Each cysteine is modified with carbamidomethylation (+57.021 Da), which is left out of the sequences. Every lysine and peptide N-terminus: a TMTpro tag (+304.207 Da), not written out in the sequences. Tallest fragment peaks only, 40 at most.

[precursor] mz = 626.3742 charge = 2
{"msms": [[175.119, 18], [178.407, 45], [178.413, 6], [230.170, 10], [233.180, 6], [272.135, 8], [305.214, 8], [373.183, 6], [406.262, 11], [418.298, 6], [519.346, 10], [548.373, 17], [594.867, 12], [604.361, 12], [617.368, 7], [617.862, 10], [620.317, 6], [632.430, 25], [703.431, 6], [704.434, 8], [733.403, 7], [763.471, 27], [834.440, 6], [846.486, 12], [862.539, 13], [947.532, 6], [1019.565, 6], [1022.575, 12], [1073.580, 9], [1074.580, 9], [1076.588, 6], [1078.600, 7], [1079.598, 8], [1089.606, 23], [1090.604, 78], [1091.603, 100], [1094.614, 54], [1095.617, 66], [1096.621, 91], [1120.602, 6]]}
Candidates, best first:
  TILMVTNR, 0.99
PTMs: only the fixed ones | Elemental formula: C48[13C]7H99N13[15N]2O15S | Monoisotopic mass: 1250.7341 Da | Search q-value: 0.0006 | Protein's organism: Homo sapiens | Neutral mass: 1250.734 Da | Stretches of unproven order: T6-N7
Labelled peaks:
y1: 175.119
y2-NH3: 272.135
intact tag: 305.214
y3-NH3: 373.183
b1: 406.262
b2: 519.346
p-H2O²⁺: 617.368
p-NH3²⁺: 617.862
y5: 620.317
b3: 632.430
y6: 733.403
b4: 763.471
y7: 846.486
b5: 862.539

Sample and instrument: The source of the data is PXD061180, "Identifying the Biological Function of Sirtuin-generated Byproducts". The sample was obtained from Homo sapiens. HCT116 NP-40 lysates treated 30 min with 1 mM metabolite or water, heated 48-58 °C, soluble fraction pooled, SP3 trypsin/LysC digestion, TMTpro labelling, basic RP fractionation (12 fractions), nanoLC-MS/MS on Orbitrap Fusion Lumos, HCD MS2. Sample conditions: strain: HCT116; material: cell lysate; extract: soluble fraction after 48-58 °C heat gradient; multiplexed treatments: water control, O-acetyl-ADP-ribose, ADP-ribose, nicotinamide, NAD, AMP (1 mM each). Digestion protease: trypsin. How were the spectra acquired? On Orbitrap Fusion Lumos, using HCD.